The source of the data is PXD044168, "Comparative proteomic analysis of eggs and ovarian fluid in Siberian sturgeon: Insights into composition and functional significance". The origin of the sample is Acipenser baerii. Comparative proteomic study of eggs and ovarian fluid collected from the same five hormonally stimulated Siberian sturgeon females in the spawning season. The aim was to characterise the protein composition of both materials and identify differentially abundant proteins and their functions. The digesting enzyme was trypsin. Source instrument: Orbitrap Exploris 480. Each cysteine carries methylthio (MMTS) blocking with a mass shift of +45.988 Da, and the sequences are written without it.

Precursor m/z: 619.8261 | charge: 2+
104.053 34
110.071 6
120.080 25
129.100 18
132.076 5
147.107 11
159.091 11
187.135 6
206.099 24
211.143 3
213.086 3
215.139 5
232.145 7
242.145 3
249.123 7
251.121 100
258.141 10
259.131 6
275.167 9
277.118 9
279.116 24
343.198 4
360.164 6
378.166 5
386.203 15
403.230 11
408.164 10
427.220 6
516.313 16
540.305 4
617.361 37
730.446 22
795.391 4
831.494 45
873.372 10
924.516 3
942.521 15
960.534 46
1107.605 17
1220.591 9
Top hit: MFETLTLQQK
Confidence: 0.99
Modified residues: none
Precursor error: -0.0 ppm
Cleavages seen: 7 of 9
Observed mass: 1237.638 Da
Annotation: {"104.053": "immonium M", "120.080": "immonium F", "215.139": "int. TL", "249.123": "int. FE-CO", "251.121": "a_2+", "258.141": "y_2-NH3+", "277.118": "int. FE", "279.116": "b_2+", "343.198": "int. TLQ", "378.166": "int. FET", "386.203": "y_3-NH3+", "403.230": "y_3+", "516.313": "y_4+", "617.361": "y_5+", "730.446": "y_6+", "831.494": "y_7+", "942.521": "y_8-H2O+", "960.534": "y_8+", "1107.605": "y_9+"}